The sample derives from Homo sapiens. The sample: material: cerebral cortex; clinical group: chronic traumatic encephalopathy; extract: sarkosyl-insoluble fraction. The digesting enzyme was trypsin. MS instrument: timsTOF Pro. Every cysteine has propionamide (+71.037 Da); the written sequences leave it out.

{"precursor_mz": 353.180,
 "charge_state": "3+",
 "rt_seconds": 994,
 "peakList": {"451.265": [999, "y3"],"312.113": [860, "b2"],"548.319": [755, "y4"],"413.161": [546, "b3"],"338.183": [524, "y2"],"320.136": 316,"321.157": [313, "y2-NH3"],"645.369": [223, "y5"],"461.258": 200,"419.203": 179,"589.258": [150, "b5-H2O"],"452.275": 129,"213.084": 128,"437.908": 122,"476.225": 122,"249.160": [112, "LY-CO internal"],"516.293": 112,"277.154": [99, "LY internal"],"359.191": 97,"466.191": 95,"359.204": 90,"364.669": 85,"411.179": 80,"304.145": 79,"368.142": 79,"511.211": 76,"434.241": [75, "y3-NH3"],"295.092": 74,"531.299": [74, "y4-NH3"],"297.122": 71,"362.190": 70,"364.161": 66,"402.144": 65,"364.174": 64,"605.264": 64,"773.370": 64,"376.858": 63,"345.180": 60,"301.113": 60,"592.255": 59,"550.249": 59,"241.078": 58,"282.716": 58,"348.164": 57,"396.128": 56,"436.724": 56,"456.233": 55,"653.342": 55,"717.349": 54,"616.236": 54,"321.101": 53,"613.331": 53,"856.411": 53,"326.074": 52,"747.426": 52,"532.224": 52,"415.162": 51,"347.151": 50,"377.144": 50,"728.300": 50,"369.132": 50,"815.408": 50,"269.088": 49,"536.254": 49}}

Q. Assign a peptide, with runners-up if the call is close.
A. CHTPPLYR (99%)

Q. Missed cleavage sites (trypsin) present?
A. Zero missed sites.

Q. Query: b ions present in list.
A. b2 and b3.

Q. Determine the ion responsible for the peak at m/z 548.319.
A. What appears at m/z 548.319 is y4, namely the last 4 residues (PLYR), charge 1+.